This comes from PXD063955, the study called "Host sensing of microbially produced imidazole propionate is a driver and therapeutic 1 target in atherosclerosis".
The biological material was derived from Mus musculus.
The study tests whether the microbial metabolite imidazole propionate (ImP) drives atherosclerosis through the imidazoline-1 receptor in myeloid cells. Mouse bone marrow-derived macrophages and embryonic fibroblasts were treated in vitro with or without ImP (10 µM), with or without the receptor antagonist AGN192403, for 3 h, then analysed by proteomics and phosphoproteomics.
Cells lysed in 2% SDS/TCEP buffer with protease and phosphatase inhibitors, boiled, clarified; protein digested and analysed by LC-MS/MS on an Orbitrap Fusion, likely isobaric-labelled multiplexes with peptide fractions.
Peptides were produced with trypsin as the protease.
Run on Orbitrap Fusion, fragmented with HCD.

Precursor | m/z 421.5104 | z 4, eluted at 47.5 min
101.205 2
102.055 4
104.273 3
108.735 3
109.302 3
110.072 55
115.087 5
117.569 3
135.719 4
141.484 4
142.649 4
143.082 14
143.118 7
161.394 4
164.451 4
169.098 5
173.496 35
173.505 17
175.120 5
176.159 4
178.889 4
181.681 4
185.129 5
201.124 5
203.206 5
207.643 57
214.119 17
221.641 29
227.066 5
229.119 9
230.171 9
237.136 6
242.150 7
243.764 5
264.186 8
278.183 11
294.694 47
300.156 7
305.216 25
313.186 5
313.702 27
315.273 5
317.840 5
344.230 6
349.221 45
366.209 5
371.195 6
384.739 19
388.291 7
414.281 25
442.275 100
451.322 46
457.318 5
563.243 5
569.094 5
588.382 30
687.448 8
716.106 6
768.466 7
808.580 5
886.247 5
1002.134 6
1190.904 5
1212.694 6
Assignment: [TMTpro]-HIAAAVEVHK[TMTpro]
Estimated confidence: firm
Mods: a TMTpro tag on the N-terminus and a TMTpro tag on K10
Molecular formula: C64[13C]14H129N17[15N]4O19
Calculated monoisotopic mass: 1682.0125 Da
Share of listed intensity explained: 67%
Bond coverage: 8 of 9
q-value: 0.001
Protein: Fumarate hydratase, mitochondrial (Fh, P97807)
Residues: 193-202
Specificity: one end was not made by the enzyme
Peak assignments:
451.322	y1
588.382	y2
294.694	y2++
687.448	y3
344.230	y3++
442.275	b1
221.641	b1++
278.183	b2++
313.702	b3++
349.221	b4++
768.466	b5
384.739	b5++
414.281	a1
115.087	int AA-CO
143.082	int AA
185.129	int IA
201.124	int VE-CO
214.119	int AAA
229.119	int VE
237.136	int VH
242.150	int AAV
300.156	int AVE
313.186	int AAAV
371.195	int AAVE
102.055	imm. E
110.072	imm. H
305.216	whole tag